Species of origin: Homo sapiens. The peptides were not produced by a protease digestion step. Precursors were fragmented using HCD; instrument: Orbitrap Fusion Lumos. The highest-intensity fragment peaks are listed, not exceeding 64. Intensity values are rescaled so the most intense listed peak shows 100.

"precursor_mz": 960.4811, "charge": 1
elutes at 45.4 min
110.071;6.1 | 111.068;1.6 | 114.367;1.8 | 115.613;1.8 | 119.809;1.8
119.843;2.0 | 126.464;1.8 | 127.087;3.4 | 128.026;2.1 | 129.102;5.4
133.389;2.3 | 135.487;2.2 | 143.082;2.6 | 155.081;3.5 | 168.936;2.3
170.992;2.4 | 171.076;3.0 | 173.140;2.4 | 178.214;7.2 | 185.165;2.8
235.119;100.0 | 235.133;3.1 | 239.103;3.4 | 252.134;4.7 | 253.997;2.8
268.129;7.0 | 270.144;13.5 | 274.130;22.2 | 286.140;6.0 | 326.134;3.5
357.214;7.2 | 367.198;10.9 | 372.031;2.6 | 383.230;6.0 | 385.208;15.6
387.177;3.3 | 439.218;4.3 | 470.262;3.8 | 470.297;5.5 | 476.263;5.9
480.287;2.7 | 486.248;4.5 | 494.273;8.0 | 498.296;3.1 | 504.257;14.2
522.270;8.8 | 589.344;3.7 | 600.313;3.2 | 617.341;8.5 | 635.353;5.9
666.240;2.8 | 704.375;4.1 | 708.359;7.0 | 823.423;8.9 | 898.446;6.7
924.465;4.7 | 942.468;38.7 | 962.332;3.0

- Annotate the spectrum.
  239.103 -> y2, 326.134 -> y3, 439.218 -> y4, 823.423 -> y8, 235.119 -> b2, 522.270 -> b5, 635.353 -> b6, 708.359 -> y7-H2O, 504.257 -> b5-H2O, 617.341 -> b6-H2O, 704.375 -> b7-H2O, 494.273 -> a5, 942.468 -> prec-H2O, 268.129 -> int(PTS-H2O), 286.140 -> int(PTS), 357.214 -> int(VISG), 385.208 -> int(PTSV), 498.296 -> int(PTSVI), 110.071 -> imm H

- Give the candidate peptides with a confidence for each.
  HPTSVISGY
Confidence in the match: almost certain, 99%

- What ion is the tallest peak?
  m/z 235.119 is due to b2, that is, the first 2 residues (HP), charge 1+.

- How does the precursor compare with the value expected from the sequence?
  The theoretical m/z is 960.4785, which gives an error of +2.7 ppm.

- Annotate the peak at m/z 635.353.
  Peak at m/z 635.353, assigned b6: the first 6 residues (HPTSVI), charge 1+.

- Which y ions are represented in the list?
  y2, y3, y4 and y8.